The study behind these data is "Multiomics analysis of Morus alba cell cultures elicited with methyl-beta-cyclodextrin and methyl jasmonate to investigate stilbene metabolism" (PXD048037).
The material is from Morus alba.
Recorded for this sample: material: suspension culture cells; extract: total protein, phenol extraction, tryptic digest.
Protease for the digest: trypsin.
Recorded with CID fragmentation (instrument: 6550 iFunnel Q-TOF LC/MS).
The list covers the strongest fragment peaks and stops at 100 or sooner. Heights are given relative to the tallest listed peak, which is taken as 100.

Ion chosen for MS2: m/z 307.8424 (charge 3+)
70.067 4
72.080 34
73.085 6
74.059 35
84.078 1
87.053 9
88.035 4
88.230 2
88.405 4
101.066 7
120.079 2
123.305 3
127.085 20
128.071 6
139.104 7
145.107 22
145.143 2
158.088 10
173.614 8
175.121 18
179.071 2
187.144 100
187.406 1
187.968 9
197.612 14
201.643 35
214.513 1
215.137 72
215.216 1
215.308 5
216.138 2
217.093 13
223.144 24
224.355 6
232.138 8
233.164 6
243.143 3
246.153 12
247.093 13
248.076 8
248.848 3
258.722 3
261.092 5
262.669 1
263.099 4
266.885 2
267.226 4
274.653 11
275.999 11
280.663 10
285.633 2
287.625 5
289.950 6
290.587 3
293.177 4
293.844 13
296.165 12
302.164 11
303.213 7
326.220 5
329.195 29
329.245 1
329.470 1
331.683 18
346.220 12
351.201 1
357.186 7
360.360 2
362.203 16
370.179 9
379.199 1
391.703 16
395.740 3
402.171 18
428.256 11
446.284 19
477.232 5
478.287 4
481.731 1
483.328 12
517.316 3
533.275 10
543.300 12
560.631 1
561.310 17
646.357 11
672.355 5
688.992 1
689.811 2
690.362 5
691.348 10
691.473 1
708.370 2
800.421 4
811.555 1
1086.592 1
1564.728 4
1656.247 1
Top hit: TIFDVK[Carbamyl]R (highly likely, 90%)
Modifications: carbamylation on K6 | Formula: C41H68N12O12 | Calculated monoisotopic mass: 920.5080 Da | Error: -2.8 ppm | Matched intensity: 42% | Bonds covered: 5 of 6 | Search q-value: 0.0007 | Protein match: Luminal-binding protein 5 (L484_007819, W9RWI9) | Position in protein: 98-104 | Precursor neutral mass: 920.505 Da
Marked peaks:
y1 175.121
y2 346.220
y2²⁺ 173.614
y3²⁺ 223.144
y4²⁺ 280.663
b2 215.137
b3 362.203
b4 477.232
y2-NH3 329.195
y3-NH3 428.256
y5-NH3 690.362
a1 74.059
a2 187.144
precursor-NH3³⁺ 302.164
V immonium 72.080
F immonium 120.079